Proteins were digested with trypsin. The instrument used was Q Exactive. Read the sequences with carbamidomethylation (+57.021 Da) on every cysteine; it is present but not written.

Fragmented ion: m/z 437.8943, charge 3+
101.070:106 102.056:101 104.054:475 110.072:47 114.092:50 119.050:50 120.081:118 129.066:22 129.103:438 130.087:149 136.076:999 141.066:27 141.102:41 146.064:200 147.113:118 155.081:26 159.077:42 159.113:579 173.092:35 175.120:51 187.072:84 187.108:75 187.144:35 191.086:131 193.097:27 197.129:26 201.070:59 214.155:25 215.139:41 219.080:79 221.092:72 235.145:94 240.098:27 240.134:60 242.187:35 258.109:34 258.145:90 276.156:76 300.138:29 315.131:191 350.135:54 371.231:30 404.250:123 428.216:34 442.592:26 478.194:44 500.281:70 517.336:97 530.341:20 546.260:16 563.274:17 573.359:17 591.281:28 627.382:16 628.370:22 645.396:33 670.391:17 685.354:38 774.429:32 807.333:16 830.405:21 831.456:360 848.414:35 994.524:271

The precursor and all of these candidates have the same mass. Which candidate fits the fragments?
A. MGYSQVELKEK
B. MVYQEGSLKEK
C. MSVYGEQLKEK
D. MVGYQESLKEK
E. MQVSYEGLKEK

C, MSVYGEQLKEK.

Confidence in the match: very high, 99%
Ions assigned: {"136.08": "immonium Y", "159.11": "SV-28 internal", "104.05": "immonium M", "129.10": "y1-18", "831.46": "y7", "994.52": "y8", "315.13": "GEQ internal", "130.09": "y1-17", "191.09": "a2", "404.25": "y3", "147.11": "y1", "101.07": "immonium Q", "102.06": "immonium E", "517.34": "y4", "258.15": "y2-18", "187.07": "GE internal", "219.08": "b2", "276.16": "y2", "187.11": "SV internal", "221.09": "YG internal", "201.07": "b2-18", "350.14": "YGE internal", "478.19": "YGEQ internal", "159.08": "GE-28 internal", "242.19": "LK internal", "428.22": "GEQL internal", "258.11": "EQ internal", "645.40": "y5", "774.43": "y6", "371.23": "LKE internal", "300.14": "b3-18", "193.10": "YG-28 internal", "240.10": "EQ-18 internal", "628.37": "y5-17", "627.38": "y5-18"}